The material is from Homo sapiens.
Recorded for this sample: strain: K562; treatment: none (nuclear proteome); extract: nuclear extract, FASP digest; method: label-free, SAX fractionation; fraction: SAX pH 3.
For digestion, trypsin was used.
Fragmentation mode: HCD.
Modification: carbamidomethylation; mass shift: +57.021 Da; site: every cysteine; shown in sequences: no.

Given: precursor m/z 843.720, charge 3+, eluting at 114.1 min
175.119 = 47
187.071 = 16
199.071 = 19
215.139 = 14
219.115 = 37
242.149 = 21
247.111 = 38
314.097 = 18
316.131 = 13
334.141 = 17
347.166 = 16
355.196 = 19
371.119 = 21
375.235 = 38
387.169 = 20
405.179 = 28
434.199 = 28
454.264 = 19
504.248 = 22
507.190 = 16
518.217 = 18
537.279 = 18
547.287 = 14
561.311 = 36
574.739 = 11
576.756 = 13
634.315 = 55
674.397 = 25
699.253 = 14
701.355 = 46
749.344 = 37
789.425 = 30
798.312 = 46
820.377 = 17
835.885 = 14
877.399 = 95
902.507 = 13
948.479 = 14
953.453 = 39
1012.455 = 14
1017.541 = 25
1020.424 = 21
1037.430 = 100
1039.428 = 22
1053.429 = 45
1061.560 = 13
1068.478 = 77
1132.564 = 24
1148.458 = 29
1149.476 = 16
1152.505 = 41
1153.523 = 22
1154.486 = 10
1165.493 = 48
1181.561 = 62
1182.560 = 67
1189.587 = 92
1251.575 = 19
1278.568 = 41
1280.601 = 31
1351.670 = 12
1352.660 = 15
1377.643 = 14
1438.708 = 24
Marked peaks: y1+ 175.119, internal AD 187.071, a2+ 219.115, internal LQ 242.149, b2+ 247.111, y3+ 347.166, internal PSAV 355.196, y4+ 434.199, internal PSAVV 454.264, b4+ 507.190, y5+ 547.287, y11-NH3++ 574.739, y6+ 634.315, y7+ 749.344, b6+ 798.312, y8+ 820.377, y9+ 877.399, y10+ 1037.430, b9+ 1053.429, y11-NH3+ 1148.458, b10+ 1152.505, y11+ 1165.493, b11+ 1251.575, y12+ 1278.568, y13+ 1377.643
Potential peptides:
* VM[+15.9949]EMYQPSAVVLQCGADSLSGDR: 95%
Calculated monoisotopic mass: 2528.1345 Da
Bond coverage: 16 of 22
Protein match: Histone deacetylase 2 (HDAC2, Q92769)
Location: 249-271
Protein's organism: Homo sapiens
Order taken from the database: V1-M2, E3-M4, Y5-Q6, P7-A9, G21-D22